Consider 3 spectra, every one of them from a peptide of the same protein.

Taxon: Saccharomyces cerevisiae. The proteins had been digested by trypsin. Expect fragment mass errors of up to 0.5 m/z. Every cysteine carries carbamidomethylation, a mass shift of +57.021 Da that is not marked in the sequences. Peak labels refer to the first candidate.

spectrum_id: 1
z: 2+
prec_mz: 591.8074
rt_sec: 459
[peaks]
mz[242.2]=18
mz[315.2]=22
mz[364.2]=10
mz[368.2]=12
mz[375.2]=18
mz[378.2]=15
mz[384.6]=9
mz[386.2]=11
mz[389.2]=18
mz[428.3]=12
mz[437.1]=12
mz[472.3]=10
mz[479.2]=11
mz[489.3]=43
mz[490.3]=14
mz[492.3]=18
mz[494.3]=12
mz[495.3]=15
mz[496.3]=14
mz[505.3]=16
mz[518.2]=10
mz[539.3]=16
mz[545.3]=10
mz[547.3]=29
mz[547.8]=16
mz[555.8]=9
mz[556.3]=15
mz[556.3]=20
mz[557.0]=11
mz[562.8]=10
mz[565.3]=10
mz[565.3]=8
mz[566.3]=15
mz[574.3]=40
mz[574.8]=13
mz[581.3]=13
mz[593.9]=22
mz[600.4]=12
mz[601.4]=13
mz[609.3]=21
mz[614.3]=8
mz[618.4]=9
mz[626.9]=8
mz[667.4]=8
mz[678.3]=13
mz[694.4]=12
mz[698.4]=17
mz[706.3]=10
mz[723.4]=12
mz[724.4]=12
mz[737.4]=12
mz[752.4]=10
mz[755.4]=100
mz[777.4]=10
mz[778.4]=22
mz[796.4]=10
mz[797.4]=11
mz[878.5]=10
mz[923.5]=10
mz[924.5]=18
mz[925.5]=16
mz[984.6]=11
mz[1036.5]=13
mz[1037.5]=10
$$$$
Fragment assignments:
- 489.3: y4
- 618.4: y5
- 755.4: y6
- 378.2: y6(2+)
- 492.3: y8(2+)
- 556.3: y9(2+)
- 315.2: b3
- 428.3: b4
- 565.3: b5
- 694.4: b6
- 923.5: b8
- 1036.5: b9
- 242.2: y2-H2O
- 472.3: y4-NH3
- 777.4: b7-H2O
- 778.4: b7-NH3
- 490.3: y4 iso1
- 1037.5: b9 iso1
Sequence: AQDIHETQLK - confident

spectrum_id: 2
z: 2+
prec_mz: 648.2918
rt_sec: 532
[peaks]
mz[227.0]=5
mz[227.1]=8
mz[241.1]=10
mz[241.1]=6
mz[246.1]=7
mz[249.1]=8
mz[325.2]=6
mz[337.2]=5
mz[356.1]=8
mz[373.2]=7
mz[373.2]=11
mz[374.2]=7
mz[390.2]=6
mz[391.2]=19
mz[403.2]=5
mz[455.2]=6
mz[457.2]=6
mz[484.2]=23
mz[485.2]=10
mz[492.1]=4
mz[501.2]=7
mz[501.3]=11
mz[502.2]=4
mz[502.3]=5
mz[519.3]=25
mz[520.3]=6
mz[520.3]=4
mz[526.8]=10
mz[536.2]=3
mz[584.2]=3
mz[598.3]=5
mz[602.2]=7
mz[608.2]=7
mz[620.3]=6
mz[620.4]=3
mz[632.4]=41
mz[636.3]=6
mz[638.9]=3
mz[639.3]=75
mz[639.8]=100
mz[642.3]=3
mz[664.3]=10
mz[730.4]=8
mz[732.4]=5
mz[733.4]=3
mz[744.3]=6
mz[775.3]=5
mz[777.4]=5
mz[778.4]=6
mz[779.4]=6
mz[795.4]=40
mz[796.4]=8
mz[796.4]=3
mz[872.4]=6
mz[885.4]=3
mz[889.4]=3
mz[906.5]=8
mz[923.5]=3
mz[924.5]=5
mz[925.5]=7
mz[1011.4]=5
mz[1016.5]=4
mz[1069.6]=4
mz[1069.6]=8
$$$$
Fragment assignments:
- 391.2: y3
- 519.3: y4
- 632.4: y5
- 795.4: y6
- 923.5: y7
- 526.8: y8(2+)
- 373.2: b3
- 501.3: b4
- 664.3: b5
- 778.4: y6-NH3
- 906.5: y7-NH3
- 227.1: b2-NH3
- 356.1: b3-NH3
- 484.2: b4-NH3
- 1016.5: b8-H2O
- 636.3: a5
- 639.3: precursor-H2O(2+)
- 485.2: b4-NH3 iso1
- 520.3: y4 iso1
- 796.4: y6 iso1
Sequence: QDEQYLQEDK - confident

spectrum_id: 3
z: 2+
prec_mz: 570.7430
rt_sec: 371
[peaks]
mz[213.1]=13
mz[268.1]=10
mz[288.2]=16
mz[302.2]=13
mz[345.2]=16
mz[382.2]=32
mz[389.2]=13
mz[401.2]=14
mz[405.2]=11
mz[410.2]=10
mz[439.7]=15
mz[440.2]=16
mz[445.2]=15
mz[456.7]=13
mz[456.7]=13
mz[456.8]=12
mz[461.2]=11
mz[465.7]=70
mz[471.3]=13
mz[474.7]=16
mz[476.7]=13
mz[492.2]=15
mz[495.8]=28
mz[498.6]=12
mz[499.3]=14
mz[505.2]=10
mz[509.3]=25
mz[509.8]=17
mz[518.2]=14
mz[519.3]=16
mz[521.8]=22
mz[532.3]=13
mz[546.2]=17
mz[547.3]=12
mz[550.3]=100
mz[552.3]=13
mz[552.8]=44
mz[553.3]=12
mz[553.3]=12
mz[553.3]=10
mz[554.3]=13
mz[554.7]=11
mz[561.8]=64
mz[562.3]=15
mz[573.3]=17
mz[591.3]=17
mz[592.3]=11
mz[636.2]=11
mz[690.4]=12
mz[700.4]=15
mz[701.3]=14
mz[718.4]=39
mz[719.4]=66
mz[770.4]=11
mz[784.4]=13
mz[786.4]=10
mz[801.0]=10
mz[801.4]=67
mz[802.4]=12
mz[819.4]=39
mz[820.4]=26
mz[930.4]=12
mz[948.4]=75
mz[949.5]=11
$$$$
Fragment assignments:
- 591.3: y6
- 382.2: b3
- 550.3: b5
- 718.4: b7
- 819.4: b8
- 948.4: b9
- 405.2: y4-H2O
- 573.3: y6-H2O
- 461.2: b4-H2O
- 532.3: b5-H2O
- 700.4: b7-H2O
- 801.4: b8-H2O
- 930.4: b9-H2O
- 561.8: precursor-H2O(2+)
- 802.4: b8-H2O iso1
- 820.4: b8 iso1
- 949.5: b9 iso1
Sequence: EDHPAPATESS - confident

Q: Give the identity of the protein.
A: Low affinity vacuolar monovalent cation/H(+) antiporter (VNX1, P42839).

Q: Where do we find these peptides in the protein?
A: AQDIHETQLK (222-231), QDEQYLQEDK (302-311), EDHPAPATESS (344-354).

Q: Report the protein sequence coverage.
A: The coverage comes to 31 of 908 residues, or 3%.